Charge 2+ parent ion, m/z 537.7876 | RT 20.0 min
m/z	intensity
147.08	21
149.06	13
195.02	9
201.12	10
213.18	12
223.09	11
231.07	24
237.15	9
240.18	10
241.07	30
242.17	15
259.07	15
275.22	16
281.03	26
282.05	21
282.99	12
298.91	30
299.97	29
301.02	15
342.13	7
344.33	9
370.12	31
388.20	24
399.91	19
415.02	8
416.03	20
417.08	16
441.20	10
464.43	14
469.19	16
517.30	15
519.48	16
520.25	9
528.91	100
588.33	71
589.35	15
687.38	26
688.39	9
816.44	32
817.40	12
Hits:
  EQ[Deamidated]EVAELKK, high
Modifications: deamidation on Q2
Molecular formula: C46H79N11O18
Mass error: +0.2 ppm
Backbone bonds with an ion: 6 of 8
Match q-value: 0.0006
Source protein: Myosin-10 (MYH10, P35580)
Precursor neutral mass: 1073.561 Da
Order not shown by the fragments: E1-Q2, E6-L7
Peak labels: 528.91 is parent-H2O++; 588.33 is y5; 816.44 is y7; 370.12 is b3-H2O; 241.07 is b2-H2O; 687.38 is y6; 388.20 is b3 or y3; 231.07 is a2; 147.08 is y1; 275.22 is y2; 469.19 is b4-H2O; 517.30 is y4; 589.35 is y5 M+1; 259.07 is b2; 817.40 is y7 M+1; 344.33 is y6++; 688.39 is y6 M+1

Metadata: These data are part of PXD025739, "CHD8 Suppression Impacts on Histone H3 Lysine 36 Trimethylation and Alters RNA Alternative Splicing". Species: Homo sapiens. Sample details: strain: iPSC-derived neural progenitor line GM8330-8; material: nuclear fraction; treatment: CHD8 immunoprecipitation (antibody NB100-60417, N-terminal); extract: co-immunoprecipitate, in-gel trypsin digest. The protease here was trypsin. MS/MS on Orbitrap Fusion, fragmentation by HCD. Expect fragment mass errors of up to 0.5 m/z.